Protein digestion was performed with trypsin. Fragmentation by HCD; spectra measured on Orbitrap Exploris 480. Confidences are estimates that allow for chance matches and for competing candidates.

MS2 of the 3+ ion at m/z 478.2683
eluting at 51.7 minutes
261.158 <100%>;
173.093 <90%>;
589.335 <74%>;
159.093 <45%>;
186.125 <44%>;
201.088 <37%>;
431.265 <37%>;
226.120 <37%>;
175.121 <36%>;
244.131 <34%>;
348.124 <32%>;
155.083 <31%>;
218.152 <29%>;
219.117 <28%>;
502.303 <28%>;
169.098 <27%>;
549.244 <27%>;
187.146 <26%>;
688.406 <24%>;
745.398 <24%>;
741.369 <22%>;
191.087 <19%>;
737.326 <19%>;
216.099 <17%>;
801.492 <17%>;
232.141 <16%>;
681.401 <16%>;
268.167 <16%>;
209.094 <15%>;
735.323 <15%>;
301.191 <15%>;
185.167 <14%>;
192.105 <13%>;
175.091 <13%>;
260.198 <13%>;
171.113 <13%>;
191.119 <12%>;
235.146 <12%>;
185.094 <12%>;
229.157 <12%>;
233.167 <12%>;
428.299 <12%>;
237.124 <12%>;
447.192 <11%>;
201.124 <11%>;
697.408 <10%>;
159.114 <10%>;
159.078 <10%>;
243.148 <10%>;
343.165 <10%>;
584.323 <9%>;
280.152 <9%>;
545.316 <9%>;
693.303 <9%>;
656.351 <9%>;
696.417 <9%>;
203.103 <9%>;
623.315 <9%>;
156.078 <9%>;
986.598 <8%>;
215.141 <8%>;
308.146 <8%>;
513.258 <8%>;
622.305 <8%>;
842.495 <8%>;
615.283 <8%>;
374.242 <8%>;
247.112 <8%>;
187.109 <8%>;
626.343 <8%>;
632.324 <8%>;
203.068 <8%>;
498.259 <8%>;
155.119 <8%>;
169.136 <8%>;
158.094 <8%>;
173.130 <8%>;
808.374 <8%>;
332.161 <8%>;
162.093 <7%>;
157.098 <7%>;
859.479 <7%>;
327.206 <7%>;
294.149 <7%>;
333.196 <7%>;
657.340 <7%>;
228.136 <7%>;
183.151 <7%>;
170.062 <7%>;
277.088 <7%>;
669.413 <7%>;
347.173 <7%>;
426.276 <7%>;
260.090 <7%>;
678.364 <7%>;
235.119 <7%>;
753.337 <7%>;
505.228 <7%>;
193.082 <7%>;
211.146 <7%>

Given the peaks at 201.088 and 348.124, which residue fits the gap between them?
The spacing comes out at 147.036. That corresponds to methionine (M) with oxidation, residue mass 147.035.

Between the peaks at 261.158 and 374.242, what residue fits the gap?
They sit 113.084 apart, and that matches leucine or isoleucine (L/I) (residue mass 113.084).

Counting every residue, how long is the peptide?
Its length is 13 residues.

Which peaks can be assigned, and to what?
a_2 173.093
b_2 201.088
internal SAG 216.099
y_2-H2O 243.148
y_2-NH3 244.131
y_2 261.158
b_5-NH3++ 308.146
b_3 348.124
y_3 374.242
y_4 431.265
b_4 447.192
y_5 502.303
internal M[+15.9949]VK[+57.0215]L 545.316
y_6 589.335
b_5-NH3 615.283
b_6-CH4SO 681.401
y_7 688.406
b_6 745.398
y_8 801.492
y_9 986.598

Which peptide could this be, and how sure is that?
AEM[+15.9949]VK[+57.0215]LVSAGINK (fairly high)

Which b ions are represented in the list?
b2, b3, b4 and b6.

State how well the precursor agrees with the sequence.
The calculated m/z equals 478.2658; accordingly, the error equals +5.2 ppm.